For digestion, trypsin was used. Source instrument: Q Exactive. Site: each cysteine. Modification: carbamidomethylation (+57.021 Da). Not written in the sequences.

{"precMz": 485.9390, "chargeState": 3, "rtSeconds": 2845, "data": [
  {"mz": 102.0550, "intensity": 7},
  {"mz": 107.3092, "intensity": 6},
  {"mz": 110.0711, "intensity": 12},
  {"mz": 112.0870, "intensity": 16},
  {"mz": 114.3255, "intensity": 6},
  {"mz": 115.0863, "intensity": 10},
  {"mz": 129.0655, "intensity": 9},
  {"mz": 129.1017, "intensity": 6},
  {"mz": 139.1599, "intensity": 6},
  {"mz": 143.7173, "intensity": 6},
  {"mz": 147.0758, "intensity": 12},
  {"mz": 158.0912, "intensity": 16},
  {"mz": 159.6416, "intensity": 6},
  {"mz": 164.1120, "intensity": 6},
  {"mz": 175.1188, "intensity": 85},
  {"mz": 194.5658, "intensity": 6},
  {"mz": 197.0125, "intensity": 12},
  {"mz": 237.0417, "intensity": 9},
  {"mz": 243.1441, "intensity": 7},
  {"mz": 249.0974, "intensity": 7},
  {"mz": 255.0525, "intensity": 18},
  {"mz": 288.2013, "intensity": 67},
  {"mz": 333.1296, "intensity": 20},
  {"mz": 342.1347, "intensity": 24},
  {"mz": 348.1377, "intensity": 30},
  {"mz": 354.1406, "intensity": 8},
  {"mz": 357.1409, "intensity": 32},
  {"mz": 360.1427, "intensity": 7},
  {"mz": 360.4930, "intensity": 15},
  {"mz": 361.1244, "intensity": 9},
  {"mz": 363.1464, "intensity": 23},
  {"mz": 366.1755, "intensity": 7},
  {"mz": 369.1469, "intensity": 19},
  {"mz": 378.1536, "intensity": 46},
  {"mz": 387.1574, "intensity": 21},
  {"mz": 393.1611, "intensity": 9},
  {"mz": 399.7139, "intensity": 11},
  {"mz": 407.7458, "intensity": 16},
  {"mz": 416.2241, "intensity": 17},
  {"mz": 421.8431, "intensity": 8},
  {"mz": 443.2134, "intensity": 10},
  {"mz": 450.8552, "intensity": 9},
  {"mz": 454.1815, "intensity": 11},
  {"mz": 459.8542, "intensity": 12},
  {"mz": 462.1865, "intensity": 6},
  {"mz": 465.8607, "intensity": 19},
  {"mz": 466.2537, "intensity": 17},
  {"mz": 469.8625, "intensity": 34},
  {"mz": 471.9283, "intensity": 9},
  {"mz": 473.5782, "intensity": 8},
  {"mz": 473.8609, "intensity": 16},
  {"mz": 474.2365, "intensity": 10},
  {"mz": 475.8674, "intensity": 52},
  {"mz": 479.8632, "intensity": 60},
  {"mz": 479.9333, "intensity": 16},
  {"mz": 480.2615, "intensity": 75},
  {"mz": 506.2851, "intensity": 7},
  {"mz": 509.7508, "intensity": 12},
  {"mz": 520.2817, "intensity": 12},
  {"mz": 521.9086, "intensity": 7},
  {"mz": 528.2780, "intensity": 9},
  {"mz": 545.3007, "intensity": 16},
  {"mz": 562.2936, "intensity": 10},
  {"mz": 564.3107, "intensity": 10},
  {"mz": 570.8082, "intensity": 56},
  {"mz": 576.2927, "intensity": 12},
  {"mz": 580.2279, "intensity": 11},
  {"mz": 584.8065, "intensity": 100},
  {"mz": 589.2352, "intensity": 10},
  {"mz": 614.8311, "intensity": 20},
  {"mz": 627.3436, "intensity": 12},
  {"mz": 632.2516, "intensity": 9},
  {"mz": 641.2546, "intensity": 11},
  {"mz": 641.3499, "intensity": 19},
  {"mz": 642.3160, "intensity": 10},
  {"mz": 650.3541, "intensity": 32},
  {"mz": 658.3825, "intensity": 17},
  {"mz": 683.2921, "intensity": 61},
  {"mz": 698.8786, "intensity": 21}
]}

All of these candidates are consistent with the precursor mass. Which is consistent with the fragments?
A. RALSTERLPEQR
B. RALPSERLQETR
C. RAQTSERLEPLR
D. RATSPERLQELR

Option D, RATSPERLQELR.

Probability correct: 0.99
Explained peaks: 102.0550 (E immonium); 112.0870 (R-NH3 immonium); 158.0912 (y1-NH3); 175.1188 (y1); 288.2013 (y2); 399.7139 (b7^2); 407.7458 (y6^2); 416.2241 (b4); 479.9333 (precursor-H2O^3); 480.2615 (precursor-NH3^3); 520.2817 (b9^2); 528.2780 (y4-NH3); 545.3007 (y4); 564.3107 (y9^2); 576.2927 (b10-NH3^2); 584.8065 (b10^2); 614.8311 (y10^2); 641.3499 (b11^2); 642.3160 (b6); 650.3541 (y11^2); 658.3825 (y5)